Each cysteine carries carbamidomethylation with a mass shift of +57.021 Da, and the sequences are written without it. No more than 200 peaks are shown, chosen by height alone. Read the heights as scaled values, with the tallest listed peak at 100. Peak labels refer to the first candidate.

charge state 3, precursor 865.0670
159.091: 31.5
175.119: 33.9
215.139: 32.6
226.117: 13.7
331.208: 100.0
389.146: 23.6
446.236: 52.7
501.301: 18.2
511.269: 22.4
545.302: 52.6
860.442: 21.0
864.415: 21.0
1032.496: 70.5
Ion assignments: y1 +R = 175.119, y3 +GV = 331.208, y4 +D = 446.236, y5 +V = 545.302, y8 +ESV = 860.442, y10 +GD = 1032.496, a2 = 215.139, int(ICD) = 389.146, imm. W = 159.091
Leading candidate: ELAGWICDILENM(+15.99)GDESVVDGVR (confidence 90%)
Intensity explained: 85% | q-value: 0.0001 | Taxon: Pseudomonas aeruginosa | Order not fixed by the main ion series: E1-M13, G14-D15, E16-V18, G21-V22

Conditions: organism=Pseudomonas aeruginosa PAO1. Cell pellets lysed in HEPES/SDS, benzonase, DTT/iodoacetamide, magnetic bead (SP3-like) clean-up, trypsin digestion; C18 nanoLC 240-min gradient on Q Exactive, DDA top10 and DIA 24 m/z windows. Conditions of this sample: material: cells; medium: M9 minimal medium; time: 16 h (mid-log phase). Protease: trypsin. MS used: Q Exactive.